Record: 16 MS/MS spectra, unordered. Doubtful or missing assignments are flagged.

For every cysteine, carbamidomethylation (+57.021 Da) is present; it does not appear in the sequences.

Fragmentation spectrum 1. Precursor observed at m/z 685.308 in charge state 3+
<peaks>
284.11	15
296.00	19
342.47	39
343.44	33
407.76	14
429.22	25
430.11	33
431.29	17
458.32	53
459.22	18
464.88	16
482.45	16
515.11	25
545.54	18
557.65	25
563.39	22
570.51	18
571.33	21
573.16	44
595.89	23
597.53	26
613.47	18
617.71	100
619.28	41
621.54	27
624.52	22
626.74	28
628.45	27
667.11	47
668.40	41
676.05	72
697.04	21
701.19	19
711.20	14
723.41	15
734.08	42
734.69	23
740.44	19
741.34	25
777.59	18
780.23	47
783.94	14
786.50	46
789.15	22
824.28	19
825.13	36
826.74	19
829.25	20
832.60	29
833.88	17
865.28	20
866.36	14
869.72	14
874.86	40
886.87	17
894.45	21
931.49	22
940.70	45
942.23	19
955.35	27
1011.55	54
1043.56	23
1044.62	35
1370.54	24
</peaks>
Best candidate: GFPEAAS[Phospho]SLADDEPEGLLR (prob. 60%) or GFPEAASS[Phospho]LADDEPEGLLR (prob. 30%)
Peak assignments (top candidate):
* 1011.55 = b10
* 458.32 = y4
* 940.70 = b18++
* 573.16 = b6
* 734.08 = b14++
* 874.86 = b17-H2O++
* 621.54 = b12++
* 515.11 = b11-H3PO4++
* 741.34 = y13++
* 1370.54 = b13
* 1043.56 = y9
* 931.49 = b18-H2O++
* 740.44 = b7
* 459.22 = y4 13C
* 464.88 = y8++
* 284.11 = b3-H2O

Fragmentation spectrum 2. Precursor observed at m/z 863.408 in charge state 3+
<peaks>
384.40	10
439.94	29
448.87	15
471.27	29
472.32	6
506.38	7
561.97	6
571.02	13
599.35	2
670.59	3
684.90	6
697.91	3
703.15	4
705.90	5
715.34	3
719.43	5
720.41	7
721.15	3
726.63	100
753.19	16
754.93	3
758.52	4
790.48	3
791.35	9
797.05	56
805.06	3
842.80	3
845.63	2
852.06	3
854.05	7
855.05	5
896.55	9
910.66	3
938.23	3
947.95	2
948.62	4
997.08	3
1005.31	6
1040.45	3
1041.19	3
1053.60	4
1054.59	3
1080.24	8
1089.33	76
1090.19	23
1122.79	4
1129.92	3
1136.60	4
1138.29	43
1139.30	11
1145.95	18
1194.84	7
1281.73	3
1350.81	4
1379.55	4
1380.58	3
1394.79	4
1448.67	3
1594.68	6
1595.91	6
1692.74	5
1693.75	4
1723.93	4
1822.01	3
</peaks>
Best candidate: TVLPANWRDS[Phospho]LDEDEPAKPAAGR (prob. 99%)
Peak assignments:
* 726.63 = y19+++ or y20-H3PO4+++
* 1089.33 = y19++ or y20-H3PO4++
* 797.05 = y21+++
* 1138.29 = y20++
* 439.94 = y9-H2O++
* 471.27 = y5
* 1145.95 = y21-H3PO4++
* 753.19 = y20-H2O+++
* 448.87 = y9++
* 571.02 = y11++
* 384.40 = y8++
* 896.55 = y9
* 506.38 = y10++
* 684.90 = y13++
* 1594.68 = b14-H3PO4
* 472.32 = y5 13C
* 719.43 = y14-H3PO4++
* 1692.74 = b14
* 1693.75 = b14 13C
* 1053.60 = b9
* 1723.93 = b15-H3PO4
* 1040.45 = y19-H3PO4++
* 997.08 = y17++
* 1448.67 = b12
* 947.95 = y17-H3PO4++
* 599.35 = y6

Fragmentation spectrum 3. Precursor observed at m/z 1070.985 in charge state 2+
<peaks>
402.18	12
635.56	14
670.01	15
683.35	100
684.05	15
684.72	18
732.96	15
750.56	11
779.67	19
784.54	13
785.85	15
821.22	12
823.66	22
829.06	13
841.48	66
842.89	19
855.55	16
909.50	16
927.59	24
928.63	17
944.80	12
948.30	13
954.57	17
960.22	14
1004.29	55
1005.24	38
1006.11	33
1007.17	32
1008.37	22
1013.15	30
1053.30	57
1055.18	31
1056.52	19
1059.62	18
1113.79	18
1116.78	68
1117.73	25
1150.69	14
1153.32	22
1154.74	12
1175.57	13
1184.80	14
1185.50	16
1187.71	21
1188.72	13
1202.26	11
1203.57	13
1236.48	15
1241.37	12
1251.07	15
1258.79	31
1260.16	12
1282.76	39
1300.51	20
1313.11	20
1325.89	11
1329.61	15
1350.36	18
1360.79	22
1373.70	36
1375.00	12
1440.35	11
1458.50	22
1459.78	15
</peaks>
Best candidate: DTNS[Phospho]GGGVDAAGAFGTPIANIR (prob. 65%) or DT[Phospho]NSGGGVDAAGAFGTPIANIR (prob. 35%)
Peak assignments (top candidate):
* 683.35 = y6
* 1116.78 = y11
* 841.48 = y8
* 1373.70 = y14
* 1258.79 = y13
* 1117.73 = y11 13C
* 1153.32 = b13
* 1458.50 = b16
* 1187.71 = y12
* 1300.51 = b14
* 1059.62 = y10
* 1188.72 = y12 13C
* 784.54 = y7
* 402.18 = y3

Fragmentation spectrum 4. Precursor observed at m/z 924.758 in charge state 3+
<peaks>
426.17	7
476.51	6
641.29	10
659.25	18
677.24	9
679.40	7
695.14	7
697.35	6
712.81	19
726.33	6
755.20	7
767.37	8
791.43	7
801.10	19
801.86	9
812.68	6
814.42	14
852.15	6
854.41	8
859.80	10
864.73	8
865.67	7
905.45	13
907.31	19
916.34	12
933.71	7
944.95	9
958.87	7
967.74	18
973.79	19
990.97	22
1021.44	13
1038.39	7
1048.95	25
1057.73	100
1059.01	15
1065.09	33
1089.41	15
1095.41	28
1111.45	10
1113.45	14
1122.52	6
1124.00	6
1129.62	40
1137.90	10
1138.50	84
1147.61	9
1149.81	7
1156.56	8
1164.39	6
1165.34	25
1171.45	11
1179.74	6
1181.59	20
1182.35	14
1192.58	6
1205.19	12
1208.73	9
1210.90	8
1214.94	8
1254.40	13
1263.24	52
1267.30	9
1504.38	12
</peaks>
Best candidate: ALTASSQPAGPGGAGGGLARPTT[Phospho]AFSYND (prob. 40%) or ALTASSQPAGPGGAGGGLARPT[Phospho]TAFSYND (prob. 25%) or ALTASSQPAGPGGAGGGLARPTTAFS[Phospho]YND (prob. 15%) or ALTASSQPAGPGGAGGGLARPTTAFSY[Phospho]ND (prob. 5%)
Peak assignments (top candidate):
* 1057.73 = y22++
* 1138.50 = b25++
* 1263.24 = b27++
* 1095.41 = y9 or b13
* 1165.34 = y24++
* 1181.59 = b26++
* 973.79 = y20++
* 659.25 = b7
* 1089.41 = b25-H3PO4++
* 1021.44 = b12-NH3
* 641.29 = b7-H2O or b16++
* 1208.73 = y25++
* 944.95 = y19++
* 426.17 = b5-H2O
* 755.20 = y15-H3PO4++
* 1038.39 = b12

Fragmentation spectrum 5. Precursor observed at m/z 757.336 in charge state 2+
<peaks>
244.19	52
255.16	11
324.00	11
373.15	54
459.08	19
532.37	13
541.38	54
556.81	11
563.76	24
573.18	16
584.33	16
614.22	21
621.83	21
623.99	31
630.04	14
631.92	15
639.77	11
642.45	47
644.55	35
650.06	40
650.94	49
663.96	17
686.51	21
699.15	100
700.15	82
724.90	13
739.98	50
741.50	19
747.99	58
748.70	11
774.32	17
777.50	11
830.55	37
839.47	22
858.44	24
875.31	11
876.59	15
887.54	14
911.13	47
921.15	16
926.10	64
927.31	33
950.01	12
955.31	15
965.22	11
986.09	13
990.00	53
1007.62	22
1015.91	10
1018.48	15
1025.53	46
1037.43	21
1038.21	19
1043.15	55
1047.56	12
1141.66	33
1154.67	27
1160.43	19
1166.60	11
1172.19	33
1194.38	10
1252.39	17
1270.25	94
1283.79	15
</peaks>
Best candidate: TEVEESVTS[Phospho]VEPK (prob. 95%) or TEVEESVT[Phospho]SVEPK (prob. 5%)
Peak assignments (top candidate):
* 1270.25 = b11
* 926.10 = y8
* 747.99 = prec-H2O++
* 373.15 = y3
* 244.19 = y2
* 739.98 = y6
* 839.47 = y7
* 459.08 = b4
* 774.32 = b7
* 1252.39 = b11-H2O
* 875.31 = b8

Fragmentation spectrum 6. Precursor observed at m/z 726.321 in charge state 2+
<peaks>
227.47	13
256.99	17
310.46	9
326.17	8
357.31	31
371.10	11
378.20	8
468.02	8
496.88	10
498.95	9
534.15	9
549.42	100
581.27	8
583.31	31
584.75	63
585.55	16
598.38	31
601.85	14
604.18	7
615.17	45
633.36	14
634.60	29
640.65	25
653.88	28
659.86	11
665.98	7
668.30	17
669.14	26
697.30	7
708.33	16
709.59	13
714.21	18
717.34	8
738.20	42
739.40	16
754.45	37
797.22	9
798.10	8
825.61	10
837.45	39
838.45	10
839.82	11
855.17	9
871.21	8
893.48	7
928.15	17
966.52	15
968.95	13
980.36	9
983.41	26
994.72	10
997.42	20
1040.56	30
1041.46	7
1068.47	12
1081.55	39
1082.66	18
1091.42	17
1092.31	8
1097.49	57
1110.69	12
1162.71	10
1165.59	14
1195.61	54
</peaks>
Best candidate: NAAGGPM[Oxidation]VGPELS[Phospho]R (prob. 99%)
Peak assignments:
* 549.42 = y11-H3PO4++
* 584.75 = y12-H3PO4++
* 1097.49 = y11-H3PO4
* 1195.61 = y11
* 615.17 = b7
* 738.20 = y6
* 1081.55 = y9
* 837.45 = y7
* 357.31 = y3-H3PO4
* 583.31 = y5-H3PO4
* 598.38 = y11++
* 1040.56 = y10-H3PO4
* 983.41 = y9-H3PO4
* 997.42 = b11
* 714.21 = b8
* 1082.66 = y9 13C
* 256.99 = b3
* 371.10 = b5
* 838.45 = y7 13C
* 980.36 = b11-NH3
* 717.34 = prec-H2O++
* 468.02 = b6
* 697.30 = b8-NH3
* 1041.46 = y10-H3PO4 13C

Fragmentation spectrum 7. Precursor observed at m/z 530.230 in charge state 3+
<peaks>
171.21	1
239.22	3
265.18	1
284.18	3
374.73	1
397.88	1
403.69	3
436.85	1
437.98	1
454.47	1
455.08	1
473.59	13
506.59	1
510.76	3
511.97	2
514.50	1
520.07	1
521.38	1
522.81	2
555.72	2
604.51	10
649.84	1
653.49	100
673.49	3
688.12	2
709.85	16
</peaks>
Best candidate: GLLPGGDS[Phospho]GKS[Phospho]LDGR (prob. 90%)
Peak assignments:
* 653.49 = y12++
* 709.85 = y13++
* 473.59 = y13+++ or b10-NH3++
* 604.51 = y12-H3PO4++ or y11++
* 403.69 = y11+++
* 284.18 = b3
* 555.72 = y11-H3PO4++

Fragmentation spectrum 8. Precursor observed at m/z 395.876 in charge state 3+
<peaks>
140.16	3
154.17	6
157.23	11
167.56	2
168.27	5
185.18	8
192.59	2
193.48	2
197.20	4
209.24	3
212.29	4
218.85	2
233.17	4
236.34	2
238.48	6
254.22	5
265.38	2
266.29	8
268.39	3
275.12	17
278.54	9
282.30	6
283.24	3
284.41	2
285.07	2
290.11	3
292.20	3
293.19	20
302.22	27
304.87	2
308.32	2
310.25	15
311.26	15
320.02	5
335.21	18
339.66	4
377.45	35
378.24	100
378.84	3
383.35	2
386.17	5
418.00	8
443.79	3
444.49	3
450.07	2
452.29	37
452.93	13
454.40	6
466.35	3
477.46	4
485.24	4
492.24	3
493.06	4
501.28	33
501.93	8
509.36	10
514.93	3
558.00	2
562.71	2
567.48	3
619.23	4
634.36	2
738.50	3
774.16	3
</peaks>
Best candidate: ALS[Phospho]PVAIAHAR (prob. 99%)
Peak assignments:
* 452.29 = y9-H3PO4++
* 501.28 = y9++
* 310.25 = b6++
* 157.23 = a2 or y1-H2O
* 185.18 = b2
* 454.40 = y4
* 254.22 = b3-H3PO4
* 619.23 = b6
* 567.48 = y5
* 634.36 = b7-H3PO4
* 383.35 = y3

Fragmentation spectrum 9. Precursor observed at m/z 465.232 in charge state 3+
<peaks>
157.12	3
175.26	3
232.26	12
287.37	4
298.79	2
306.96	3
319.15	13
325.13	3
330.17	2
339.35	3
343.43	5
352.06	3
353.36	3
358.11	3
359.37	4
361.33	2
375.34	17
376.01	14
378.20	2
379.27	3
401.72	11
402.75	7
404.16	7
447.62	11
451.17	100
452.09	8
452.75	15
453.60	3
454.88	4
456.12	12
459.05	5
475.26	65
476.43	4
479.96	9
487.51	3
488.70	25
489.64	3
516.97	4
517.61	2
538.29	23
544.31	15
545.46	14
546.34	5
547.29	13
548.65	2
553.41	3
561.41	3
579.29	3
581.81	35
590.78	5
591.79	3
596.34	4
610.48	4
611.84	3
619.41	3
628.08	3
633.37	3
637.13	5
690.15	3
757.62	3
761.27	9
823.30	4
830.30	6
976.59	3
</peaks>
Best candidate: LAS[Phospho]APVAASAGVSGR (prob. 99%)
Peak assignments:
* 451.17 = b10-H2O++
* 475.26 = y5
* 581.81 = b13++
* 488.70 = b11++
* 538.29 = b12++
* 376.01 = b9-H3PO4++
* 319.15 = y3
* 232.26 = y2
* 761.27 = b8
* 479.96 = b11-H2O++
* 476.43 = y5 13C
* 561.41 = b14-H3PO4++
* 976.59 = b11
* 325.13 = b4-H3PO4
* 633.37 = y7
* 175.26 = y1
* 619.41 = b6
* 352.06 = b3

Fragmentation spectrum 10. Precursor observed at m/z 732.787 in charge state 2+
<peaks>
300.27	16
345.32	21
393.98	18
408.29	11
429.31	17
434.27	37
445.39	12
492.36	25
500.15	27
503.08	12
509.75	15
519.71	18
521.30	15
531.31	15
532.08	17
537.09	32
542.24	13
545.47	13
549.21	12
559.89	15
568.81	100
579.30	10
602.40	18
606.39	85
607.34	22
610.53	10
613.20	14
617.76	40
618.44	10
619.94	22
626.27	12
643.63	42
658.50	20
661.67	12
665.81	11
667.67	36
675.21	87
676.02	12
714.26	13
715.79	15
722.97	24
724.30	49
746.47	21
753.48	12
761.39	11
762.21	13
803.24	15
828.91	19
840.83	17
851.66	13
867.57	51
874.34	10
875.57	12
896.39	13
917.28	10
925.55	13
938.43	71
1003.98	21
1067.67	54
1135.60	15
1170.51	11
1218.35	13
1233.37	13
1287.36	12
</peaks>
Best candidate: VMS[Phospho]EANM[Oxidation]GGM[Oxidation]LGR (prob. 99%)
Peak assignments:
* 568.81 = y11-H3PO4++
* 606.39 = y6
* 938.43 = y9
* 1067.67 = y10
* 867.57 = y8
* 617.76 = y11++
* 434.27 = y8++
* 492.36 = y4
* 607.34 = y6 13C
* 345.32 = y3
* 429.31 = b4-H3PO4
* 300.27 = b3-H3PO4
* 531.31 = y5-H2O
* 1135.60 = b11-H3PO4
* 1233.37 = b11
* 753.48 = y7
* 761.39 = b7-H3PO4

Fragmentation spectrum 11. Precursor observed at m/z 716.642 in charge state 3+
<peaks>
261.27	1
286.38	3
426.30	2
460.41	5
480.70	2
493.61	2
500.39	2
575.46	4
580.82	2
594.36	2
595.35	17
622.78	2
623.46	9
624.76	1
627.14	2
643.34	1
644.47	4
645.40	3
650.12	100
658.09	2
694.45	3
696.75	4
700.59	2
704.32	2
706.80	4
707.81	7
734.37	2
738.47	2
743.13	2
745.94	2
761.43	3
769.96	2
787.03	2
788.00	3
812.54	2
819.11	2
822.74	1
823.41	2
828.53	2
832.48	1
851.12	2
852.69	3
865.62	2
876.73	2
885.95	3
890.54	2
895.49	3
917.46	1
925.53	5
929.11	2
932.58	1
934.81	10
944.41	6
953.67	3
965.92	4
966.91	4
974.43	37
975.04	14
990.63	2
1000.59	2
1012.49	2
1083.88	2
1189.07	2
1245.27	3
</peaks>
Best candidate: SIPEGVLS[Phospho]HEEEEGDAQGGK (prob. 98%)
Peak assignments:
* 650.12 = y18+++
* 974.43 = y18++
* 925.53 = y18-H3PO4++
* 460.41 = y5
* 575.46 = y6
* 895.49 = b17-H3PO4++
* 761.43 = y8
* 694.45 = b12++
* 734.37 = y14-H3PO4++
* 738.47 = b14-H3PO4++

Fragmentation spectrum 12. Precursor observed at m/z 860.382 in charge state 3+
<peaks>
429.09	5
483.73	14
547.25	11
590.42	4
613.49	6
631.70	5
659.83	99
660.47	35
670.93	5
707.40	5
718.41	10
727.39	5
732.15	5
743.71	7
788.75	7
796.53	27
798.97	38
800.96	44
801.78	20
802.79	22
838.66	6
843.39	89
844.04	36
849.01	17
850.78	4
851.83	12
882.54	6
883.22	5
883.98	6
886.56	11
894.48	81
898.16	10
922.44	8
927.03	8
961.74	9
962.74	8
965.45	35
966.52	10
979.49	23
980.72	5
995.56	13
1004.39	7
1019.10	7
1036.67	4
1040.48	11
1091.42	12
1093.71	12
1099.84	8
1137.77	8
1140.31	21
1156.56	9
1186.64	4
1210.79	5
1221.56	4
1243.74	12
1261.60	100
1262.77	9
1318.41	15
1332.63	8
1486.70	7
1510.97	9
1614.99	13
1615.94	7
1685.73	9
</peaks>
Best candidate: LYQGGAGAGGM[Oxidation]PGGAPGAGAAPS[Phospho]GGSGAGPK (prob. 45%) or LYQGGAGAGGM[Oxidation]PGGAPGAGAAPSGGS[Phospho]GAGPK (prob. 45%)
Peak assignments (top candidate):
* 1261.60 = b15
* 659.83 = y16++
* 843.39 = b21++
* 894.48 = y10
* 800.96 = y20++
* 798.97 = b20-H2O++
* 965.45 = y11
* 796.53 = y10-H3PO4
* 979.49 = b11
* 1140.31 = b28++
* 1318.41 = y16
* 1614.99 = b20
* 995.56 = y13-H3PO4 or y25++
* 1091.42 = b28-H3PO4++
* 1093.71 = y13
* 547.25 = y13++
* 966.52 = y11 13C
* 718.41 = b8
* 1685.73 = b21
* 1262.77 = b15 13C
* 922.44 = y23-H2O++
* 1486.70 = b18
* 1615.94 = b20 13C
* 882.54 = y23-H3PO4++
* 670.93 = b16-H2O++
* 1221.56 = y15
* 1036.67 = y12
* 590.42 = b6

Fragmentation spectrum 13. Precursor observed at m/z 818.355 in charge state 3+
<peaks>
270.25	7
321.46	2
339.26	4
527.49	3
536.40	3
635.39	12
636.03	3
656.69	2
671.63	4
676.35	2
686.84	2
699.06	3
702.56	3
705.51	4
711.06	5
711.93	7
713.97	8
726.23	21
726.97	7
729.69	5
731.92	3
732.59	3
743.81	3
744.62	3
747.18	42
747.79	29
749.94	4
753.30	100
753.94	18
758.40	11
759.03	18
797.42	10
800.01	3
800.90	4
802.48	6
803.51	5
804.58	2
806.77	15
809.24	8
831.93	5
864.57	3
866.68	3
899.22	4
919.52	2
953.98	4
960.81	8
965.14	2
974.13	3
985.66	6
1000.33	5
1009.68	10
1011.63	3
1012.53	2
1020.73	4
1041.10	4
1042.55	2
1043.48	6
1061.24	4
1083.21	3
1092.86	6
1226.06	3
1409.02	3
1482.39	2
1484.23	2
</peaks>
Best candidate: RLS[Phospho]STSM[Oxidation]SGT[Phospho]PTTPARPTSGER (prob. 15%) or RLSS[Phospho]TSM[Oxidation]SGT[Phospho]PTTPARPTSGER (prob. 10%) or RLSSTS[Phospho]M[Oxidation]SGT[Phospho]PTTPARPTSGER (prob. 5%) or RLS[Phospho]STSM[Oxidation]SGTPTTPARPTS[Phospho]GER (prob. 5%)
Peak assignments (top candidate):
* 726.23 = y13++
* 635.39 = y12++
* 270.25 = b2
* 1043.48 = y20-H3PO4++
* 802.48 = y7
* 339.26 = b3-H3PO4
* 705.51 = y14-H3PO4++
* 536.40 = y10++

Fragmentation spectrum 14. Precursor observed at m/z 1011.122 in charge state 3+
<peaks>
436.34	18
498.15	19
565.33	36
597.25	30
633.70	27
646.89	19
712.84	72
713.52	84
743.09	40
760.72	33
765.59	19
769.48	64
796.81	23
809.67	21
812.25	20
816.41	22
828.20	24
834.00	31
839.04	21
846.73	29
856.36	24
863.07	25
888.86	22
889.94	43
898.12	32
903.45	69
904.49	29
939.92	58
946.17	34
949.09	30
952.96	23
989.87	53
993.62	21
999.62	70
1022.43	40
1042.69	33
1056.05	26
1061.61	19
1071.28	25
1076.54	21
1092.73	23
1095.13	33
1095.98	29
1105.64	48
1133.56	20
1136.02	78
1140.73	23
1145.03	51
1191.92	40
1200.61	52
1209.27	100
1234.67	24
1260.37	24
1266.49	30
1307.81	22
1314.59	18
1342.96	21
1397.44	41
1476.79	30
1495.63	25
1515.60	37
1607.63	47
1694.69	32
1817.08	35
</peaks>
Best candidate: SLDAEVQTGSS[Phospho]PLELSAS[Phospho]PVGPLAESSSR (prob. 80%) or SLDAEVQTGS[Phospho]SPLELSAS[Phospho]PVGPLAESSSR (prob. 10%)
Peak assignments (top candidate):
* 1209.27 = y23++
* 712.84 = y14++
* 903.45 = y9
* 769.48 = y15++
* 1145.03 = y22++
* 1607.63 = b15
* 889.94 = y18-H3PO4++ or y17++
* 743.09 = b7
* 1022.43 = y19++
* 565.33 = y5
* 1694.69 = b16
* 834.00 = y16++
* 1266.49 = y12
* 597.25 = b6-H2O
* 904.49 = y9 13C
* 633.70 = y12++
* 1056.05 = b20-H2O++
* 816.41 = a8
* 839.04 = b16-H2O++
* 498.15 = b5-H2O
* 436.34 = y4

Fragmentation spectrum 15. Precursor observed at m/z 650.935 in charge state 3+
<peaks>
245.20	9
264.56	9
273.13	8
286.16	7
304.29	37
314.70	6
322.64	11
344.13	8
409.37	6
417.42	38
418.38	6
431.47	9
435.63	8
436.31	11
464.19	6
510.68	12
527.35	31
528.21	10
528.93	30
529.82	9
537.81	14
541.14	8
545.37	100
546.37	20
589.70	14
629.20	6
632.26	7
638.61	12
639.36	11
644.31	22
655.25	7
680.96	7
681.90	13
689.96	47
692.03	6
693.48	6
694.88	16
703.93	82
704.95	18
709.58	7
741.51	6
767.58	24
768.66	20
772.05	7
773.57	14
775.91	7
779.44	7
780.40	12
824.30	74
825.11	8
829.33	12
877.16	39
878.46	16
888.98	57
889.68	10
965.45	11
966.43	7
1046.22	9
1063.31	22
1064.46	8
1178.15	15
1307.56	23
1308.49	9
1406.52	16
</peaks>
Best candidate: FFGGDS[Phospho]GEWDEVQLER (prob. 99%)
Peak assignments:
* 545.37 = y4
* 703.93 = b12++
* 824.30 = b14++
* 888.98 = b15++
* 877.16 = b8
* 417.42 = y3
* 304.29 = y2
* 527.35 = y4-H2O
* 528.93 = y8-H2O++
* 1307.56 = b11
* 644.31 = y5
* 1063.31 = b9
* 546.37 = y4 13C
* 1406.52 = b12
* 694.88 = b12-H2O++
* 589.70 = b10++
* 537.81 = y8++
* 773.57 = y6
* 829.33 = y14++
* 965.45 = b9-H3PO4
* 528.21 = y4-H2O 13C
* 1308.49 = b11 13C
* 273.13 = y4++
* 1064.46 = b9 13C
* 541.14 = b10-H3PO4++
* 772.05 = y12++
* 966.43 = b9-H3PO4 13C
* 655.25 = b12-H3PO4++
* 779.44 = b8-H3PO4
* 286.16 = y2-H2O
* 409.37 = b4
* 418.38 = y3 13C

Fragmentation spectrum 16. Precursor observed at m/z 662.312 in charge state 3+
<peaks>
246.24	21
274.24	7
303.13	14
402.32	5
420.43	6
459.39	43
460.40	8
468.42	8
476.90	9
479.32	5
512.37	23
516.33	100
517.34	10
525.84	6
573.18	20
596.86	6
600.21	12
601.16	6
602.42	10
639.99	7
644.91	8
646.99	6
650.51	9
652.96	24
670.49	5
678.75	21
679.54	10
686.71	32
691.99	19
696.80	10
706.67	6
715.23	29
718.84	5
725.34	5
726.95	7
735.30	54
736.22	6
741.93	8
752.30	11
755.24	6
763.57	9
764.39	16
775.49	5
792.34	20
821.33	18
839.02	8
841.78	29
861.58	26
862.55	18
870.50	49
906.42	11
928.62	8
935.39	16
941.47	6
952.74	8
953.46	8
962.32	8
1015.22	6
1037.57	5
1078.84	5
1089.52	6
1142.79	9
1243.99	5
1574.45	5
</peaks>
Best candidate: NS[Phospho]VGS[Phospho]NSGVAPLLLGGVGAR (prob. 40%) or NS[Phospho]VGSNS[Phospho]GVAPLLLGGVGAR (prob. 25%) or NSVGS[Phospho]NS[Phospho]GVAPLLLGGVGAR (prob. 20%)
Peak assignments (top candidate):
* 516.33 = y6
* 735.30 = b14++
* 870.50 = b18++
* 459.39 = y5
* 686.71 = b14-H3PO4++
* 715.23 = b15-H3PO4++
* 841.78 = b17++
* 861.58 = b18-H2O++
* 512.37 = y11++
* 678.75 = b13++
* 246.24 = y2
* 573.18 = b12-H3PO4++
* 792.34 = b16++
* 821.33 = b18-H3PO4++
* 935.39 = b10-H3PO4
* 303.13 = y3
* 476.90 = y10++
* 962.32 = b9
* 952.74 = y10
* 468.42 = b10-H3PO4++
* 460.40 = y5 13C
* 402.32 = y4

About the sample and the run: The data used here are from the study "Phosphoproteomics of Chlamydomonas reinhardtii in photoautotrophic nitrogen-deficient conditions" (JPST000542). The study asks which phosphorylation events depend on the kinase TAR1 in Chlamydomonas reinhardtii under photoautotrophic nitrogen-deficient conditions with air containing 5% CO2. Wild type, the tar1-1 mutant and a third line (C1, probably a complemented line) were sampled at 0, 0.5 and 6 h, with four replicates each, for phosphoproteomics. Digested with trypsin. Analysis was carried out on LTQ Orbitrap. Fragment masses are of low resolution, good to about 0.5 m/z.